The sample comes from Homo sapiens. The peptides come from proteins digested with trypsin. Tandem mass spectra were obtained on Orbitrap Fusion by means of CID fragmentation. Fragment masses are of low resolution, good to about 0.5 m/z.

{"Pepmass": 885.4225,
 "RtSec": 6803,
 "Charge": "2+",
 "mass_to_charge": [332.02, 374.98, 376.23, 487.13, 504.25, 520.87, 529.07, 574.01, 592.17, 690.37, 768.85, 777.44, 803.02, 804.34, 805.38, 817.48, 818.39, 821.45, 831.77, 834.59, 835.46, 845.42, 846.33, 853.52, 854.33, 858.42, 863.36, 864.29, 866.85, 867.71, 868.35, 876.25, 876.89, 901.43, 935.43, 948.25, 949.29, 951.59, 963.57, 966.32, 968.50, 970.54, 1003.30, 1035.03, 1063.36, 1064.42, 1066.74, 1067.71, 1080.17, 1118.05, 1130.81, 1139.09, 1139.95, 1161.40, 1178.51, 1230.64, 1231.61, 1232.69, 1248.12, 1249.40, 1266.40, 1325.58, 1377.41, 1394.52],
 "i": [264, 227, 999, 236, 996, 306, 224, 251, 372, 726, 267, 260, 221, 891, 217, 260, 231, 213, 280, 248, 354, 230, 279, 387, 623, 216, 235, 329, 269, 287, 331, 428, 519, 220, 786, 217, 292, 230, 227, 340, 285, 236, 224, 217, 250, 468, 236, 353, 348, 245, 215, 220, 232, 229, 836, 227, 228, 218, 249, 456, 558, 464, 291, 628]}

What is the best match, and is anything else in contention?
SEDLFNEMNWQK[+229.1629]
Chance of being right: 99%

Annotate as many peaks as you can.
b3+ = 332.02; y1+ = 376.23; y2+ = 504.25; b5+ = 592.17; y3+ = 690.37; y10++ = 777.44; y4+ = 804.34; y4+ M+1 = 805.38; precursor-H2O++ = 876.89; y5+ = 935.43; b8-H2O+ = 948.25; b8-NH3+ = 949.29; b8+ = 966.32; b9-NH3+ = 1063.36; y6+ = 1064.42; y7+ = 1178.51; b10-NH3+ = 1249.40; b10+ = 1266.40; y8+ = 1325.58; b11-NH3+ = 1377.41; b11+ = 1394.52

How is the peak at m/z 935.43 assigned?
For m/z 935.43, the assignment is y5+: the last 5 residues (MNWQK), charge 1+.

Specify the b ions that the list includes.
b3, b5, b8, b10 and b11.

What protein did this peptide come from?
Inositol 1,4,5-trisphosphate-gated calcium channel ITPR1 (ITPR1, Q14643), residues 2255 to 2266.

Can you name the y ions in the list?
y1, y2, y3, y4, y5, y6, y7, y8 and y10.